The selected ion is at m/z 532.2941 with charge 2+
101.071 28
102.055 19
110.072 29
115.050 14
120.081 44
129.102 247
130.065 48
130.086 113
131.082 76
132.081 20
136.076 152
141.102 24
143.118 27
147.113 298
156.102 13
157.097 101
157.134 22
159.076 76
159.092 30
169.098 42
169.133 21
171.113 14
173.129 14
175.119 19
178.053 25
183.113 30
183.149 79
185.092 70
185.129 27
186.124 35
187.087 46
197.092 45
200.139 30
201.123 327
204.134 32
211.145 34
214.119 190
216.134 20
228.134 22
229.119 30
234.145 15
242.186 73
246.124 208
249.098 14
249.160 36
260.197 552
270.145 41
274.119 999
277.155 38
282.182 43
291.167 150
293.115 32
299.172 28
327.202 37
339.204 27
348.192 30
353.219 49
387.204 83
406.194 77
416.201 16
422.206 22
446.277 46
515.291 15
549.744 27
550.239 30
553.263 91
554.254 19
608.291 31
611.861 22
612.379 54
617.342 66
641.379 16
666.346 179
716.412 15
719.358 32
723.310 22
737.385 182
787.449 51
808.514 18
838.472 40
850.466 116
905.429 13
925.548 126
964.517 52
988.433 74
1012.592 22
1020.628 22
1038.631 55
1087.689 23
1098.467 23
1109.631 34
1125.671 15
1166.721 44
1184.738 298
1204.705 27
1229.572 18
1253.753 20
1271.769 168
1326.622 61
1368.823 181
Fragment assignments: imm F 120.081; y1-18 129.102; y1-17 130.086; y1 147.113; a2 186.124; b2-17 197.092; b2 214.119; y2-18 216.134; y2 234.145; y3 291.167; internal NLA 299.172; b3 327.202; y4 406.194; y5 553.263; y6 666.346; y7 737.385; y8 850.466; y9 964.517
Putative peptide: VNLALFDGSK
Conf.: firm
Other contenders: none found
Intensity explained: 26%
Backbone bonds with an ion: 9 of 9
Neutral mass: 1062.574 Da

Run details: Digestion was done with trypsin. The peak lists were processed by MaxQuant, which moves fragments of known charge to their 1+ m/z.